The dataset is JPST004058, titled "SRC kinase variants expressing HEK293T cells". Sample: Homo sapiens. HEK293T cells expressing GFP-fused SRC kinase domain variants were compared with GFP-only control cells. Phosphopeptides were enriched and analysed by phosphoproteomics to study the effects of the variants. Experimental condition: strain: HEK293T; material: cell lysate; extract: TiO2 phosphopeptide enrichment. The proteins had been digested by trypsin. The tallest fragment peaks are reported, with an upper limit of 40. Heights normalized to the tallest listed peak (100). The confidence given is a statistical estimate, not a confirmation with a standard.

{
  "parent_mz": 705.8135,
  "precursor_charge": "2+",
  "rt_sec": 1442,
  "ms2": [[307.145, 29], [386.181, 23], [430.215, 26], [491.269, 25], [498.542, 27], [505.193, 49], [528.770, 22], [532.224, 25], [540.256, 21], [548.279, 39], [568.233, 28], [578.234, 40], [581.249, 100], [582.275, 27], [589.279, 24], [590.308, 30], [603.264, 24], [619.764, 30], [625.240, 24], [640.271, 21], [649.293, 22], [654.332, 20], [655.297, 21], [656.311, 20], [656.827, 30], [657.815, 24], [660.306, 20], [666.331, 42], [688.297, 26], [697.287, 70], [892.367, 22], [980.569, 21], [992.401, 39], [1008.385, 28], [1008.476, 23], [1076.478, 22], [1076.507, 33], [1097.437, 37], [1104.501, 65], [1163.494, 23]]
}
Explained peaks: y2 +C(+57.02)K = 307.145 | y4 +AL = 491.269 | b4 = 548.279 | p-H3PO4^2+ = 656.827 | p-NH3^2+ = 697.287
First choice: YRVEY(+79.97)EALC(+57.02)K (0.90)
Formula: C59H92N15O21PS; Calculated monoisotopic mass: 1409.6051 Da; Mass error: +5.2 ppm; Matched intensity: 16%; Bonds covered: 3 of 9; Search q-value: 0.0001; Source protein: Intraflagellar transport protein 20 homolog (IFT20, Q8IY31); Precursor neutral mass: 1409.612 Da; Order taken from the database: Y1-E4, Y5-E6, A7-L8, C9-K10